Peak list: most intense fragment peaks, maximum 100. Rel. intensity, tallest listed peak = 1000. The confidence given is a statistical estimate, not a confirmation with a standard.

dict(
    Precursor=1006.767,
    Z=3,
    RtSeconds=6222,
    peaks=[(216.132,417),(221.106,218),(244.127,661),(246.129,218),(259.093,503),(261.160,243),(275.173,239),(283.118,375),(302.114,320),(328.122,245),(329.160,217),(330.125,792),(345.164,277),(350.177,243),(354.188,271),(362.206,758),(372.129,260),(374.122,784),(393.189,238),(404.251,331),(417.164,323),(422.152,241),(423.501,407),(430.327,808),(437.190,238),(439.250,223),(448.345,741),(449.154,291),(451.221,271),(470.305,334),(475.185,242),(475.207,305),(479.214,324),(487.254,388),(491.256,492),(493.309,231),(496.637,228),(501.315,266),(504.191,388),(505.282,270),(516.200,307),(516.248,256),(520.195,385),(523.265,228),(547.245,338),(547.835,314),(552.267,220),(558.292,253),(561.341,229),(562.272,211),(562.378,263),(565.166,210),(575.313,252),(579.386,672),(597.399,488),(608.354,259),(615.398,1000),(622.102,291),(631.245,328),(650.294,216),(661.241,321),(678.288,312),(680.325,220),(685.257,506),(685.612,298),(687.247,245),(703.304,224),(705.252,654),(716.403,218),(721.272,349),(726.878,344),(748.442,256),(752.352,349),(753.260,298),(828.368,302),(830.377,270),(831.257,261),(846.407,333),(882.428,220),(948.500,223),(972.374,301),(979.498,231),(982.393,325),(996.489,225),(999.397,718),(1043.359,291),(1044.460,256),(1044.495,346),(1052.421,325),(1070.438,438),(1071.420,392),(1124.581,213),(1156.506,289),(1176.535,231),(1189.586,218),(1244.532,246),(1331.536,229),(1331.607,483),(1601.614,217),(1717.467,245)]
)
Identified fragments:
246.129 y(4)++
275.173 y(2)
350.177 b(3)
362.206 y(3)
451.221 a(4)
479.214 b(4)
491.256 y(4)
999.397 b(8)
1044.495 y(8)
1052.421 b(9)-H2O
1070.438 b(9)
1156.506 y(9)-NH3
1331.607 y(11)
Proposed peptide: SVYEEDFEAPFLEMSAEFFQMESQK
Est. probability: 90%
Elemental formula: C136H192N28O46S2 | Calculated mass: 3017.2987 Da | Bonds covered: 9 of 24 | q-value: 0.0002 | Protein match: Cullin-3 (Cul3, B5DF89) | Position in protein: 199-223 | Taxon: Rattus norvegicus | Precursor neutral mass: 3017.279 Da

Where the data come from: In terms of species, the sample is from Rattus norvegicus. Conditions of this sample: strain: Sprague-Dawley; material: liver tissue. Digestion of the proteins employed trypsin. Data acquired on impact II.